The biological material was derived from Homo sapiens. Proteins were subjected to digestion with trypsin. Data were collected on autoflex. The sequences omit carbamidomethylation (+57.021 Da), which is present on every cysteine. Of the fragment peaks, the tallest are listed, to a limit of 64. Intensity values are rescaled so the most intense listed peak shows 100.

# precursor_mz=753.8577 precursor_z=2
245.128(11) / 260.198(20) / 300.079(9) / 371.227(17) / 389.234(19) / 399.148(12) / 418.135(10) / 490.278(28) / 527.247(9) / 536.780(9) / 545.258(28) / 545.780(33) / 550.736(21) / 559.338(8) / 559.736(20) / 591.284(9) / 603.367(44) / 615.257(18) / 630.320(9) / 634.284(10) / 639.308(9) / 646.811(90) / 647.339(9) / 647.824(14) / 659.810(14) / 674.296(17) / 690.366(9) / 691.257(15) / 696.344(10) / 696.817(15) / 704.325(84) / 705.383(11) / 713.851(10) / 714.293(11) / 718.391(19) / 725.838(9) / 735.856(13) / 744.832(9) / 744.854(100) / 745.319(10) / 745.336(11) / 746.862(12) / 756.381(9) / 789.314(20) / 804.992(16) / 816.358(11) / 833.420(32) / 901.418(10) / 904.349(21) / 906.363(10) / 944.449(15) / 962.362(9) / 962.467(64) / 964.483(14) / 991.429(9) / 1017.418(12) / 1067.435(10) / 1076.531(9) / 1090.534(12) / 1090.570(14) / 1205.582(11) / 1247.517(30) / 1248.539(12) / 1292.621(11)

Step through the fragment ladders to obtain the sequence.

Precursor: m/z 753.8577; charge: 2+; neutral mass: 1505.701 Da.

y fragments, read from the C-terminus, starting with one water and one proton (19.018):
y2 260.198: +241.180 = tentatively K + L/I, order unknown
y3 389.234: +129.036 = E
y4 490.278: +101.044 = T
y5 603.367: +113.089 = L/I
y6 718.391: +115.024 = D
y7 833.420: +115.029 = D
y8 962.467: +129.047 = E
y9 1090.570: +128.103 = K
y10 1205.582: +115.012 = D
y11 1292.621: +87.039 = S
MH+ exceeds the last y ion by 214.09, corresponding to tentatively D + V, order unknown

b fragments, read from the N-terminus, starting with one proton (1.007):
b? 545.258: +544.251 = unidentified residues
b? 674.296: +129.038 = E
b? 789.314: +115.018 = D
b? 904.349: +115.035 = D
b? 1017.418: +113.069 = L/I
b? 1247.517: +230.099 = tentatively E + T, or M + V, order unknown
From the final b ion to the full peptide (MH+, water subtracted): 241.18 = tentatively K + L/I, order unknown

Combined: [214.09]SDKEDDLTE[241.180]. These steps give only the mass of each gap. L = Leu or Ile.

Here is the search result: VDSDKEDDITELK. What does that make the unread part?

VD weighs 214.095, for the gap of 214.09.
LK weighs 241.179, for the gap of 241.180.
Whole peptide: calculated 1505.710 Da, measured 1505.701.

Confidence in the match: 99%
Annotation: {"y2": 260.198, "y3": 389.234, "y4": 490.278, "y5": 603.367, "y6": 718.391, "y7": 833.420, "y8": 962.467, "y9": 1090.570, "y9^2": 545.780, "y10": 1205.582, "y11": 1292.621, "y11^2": 646.811, "y12^2": 704.325, "b5": 545.258, "b6": 674.296, "b7": 789.314, "b8": 904.349, "b9": 1017.418, "b10^2": 559.736, "b11": 1247.517, "y3-H2O": 371.227, "y8-H2O": 944.449, "y9-H2O^2": 536.780, "b4-H2O": 399.148, "b5-H2O": 527.247, "b10-H2O^2": 550.736, "b11-H2O^2": 615.257, "prec-H2O^2": 744.854, "prec-NH3^2": 745.336}